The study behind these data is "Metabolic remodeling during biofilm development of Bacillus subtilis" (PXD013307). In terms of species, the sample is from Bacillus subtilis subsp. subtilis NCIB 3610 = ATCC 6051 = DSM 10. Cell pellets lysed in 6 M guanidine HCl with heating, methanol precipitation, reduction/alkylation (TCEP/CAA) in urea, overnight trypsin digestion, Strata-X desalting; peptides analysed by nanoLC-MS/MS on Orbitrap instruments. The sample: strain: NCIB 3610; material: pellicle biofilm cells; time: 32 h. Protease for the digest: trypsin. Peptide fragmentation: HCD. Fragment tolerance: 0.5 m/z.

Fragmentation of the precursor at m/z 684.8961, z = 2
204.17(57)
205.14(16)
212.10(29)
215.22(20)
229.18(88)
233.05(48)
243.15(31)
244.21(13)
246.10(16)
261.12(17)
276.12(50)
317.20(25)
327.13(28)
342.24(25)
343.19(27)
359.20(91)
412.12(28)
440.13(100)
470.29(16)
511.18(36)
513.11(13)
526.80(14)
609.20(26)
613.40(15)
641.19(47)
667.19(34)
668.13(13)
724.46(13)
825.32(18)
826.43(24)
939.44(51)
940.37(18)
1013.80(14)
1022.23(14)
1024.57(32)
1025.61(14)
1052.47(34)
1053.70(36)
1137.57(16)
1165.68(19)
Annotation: y2 at 204.17 | b8 at 939.44 | b9 at 1052.47 | b2 at 243.15 | y3 at 317.20 | a2 at 215.22 | b10 at 1165.68 | b8 iso1 at 940.37 | b7 at 825.32 | b8^2+ at 470.29 | b5 at 613.40 | b9^2+ at 526.80
Candidate sequences: {"IEITRPDNIIGK": 0.99}
Molecular formula: C60H105N17O19
Matched intensity: 26%
Cleavages seen: 6 of 11
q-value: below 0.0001
Protein: Type III pantothenate kinase (coaX, P37564)
Residues: 171-182